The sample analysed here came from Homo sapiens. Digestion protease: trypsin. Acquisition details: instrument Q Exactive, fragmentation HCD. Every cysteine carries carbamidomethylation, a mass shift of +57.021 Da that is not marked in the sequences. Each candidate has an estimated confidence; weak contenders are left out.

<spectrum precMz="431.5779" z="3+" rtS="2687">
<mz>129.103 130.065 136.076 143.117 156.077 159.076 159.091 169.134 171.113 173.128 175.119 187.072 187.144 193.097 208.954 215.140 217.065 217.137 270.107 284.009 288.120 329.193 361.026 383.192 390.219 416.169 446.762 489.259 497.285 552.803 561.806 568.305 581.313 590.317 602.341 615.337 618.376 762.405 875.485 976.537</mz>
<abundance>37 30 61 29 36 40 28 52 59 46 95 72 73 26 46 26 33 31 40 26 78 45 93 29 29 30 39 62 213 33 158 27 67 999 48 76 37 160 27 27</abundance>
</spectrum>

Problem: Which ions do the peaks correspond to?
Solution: 175.12: y1, 329.19: y3, 390.22: y6++, 446.76: y7++, 497.29: y8++, 561.81: y9++, 590.32: y10++, 171.11: b2, 615.34: y5-NH3, 762.41: y6-NH3, 875.49: y7-NH3, 976.54: y8-NH3, 552.80: y9-H2O++, 581.31: y10-H2O++, 383.19: b4-H2O, 143.12: a2, 159.08: int GE-CO, 187.07: int GE, 187.14: int TI-CO, 215.14: int TI, 270.11: int GET-H2O, 288.12: int GET

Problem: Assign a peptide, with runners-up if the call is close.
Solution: IGETIFFRGPR
Estimated probability: 0.99

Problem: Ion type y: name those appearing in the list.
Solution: y1, y3, y6, y7, y8, y9 and y10.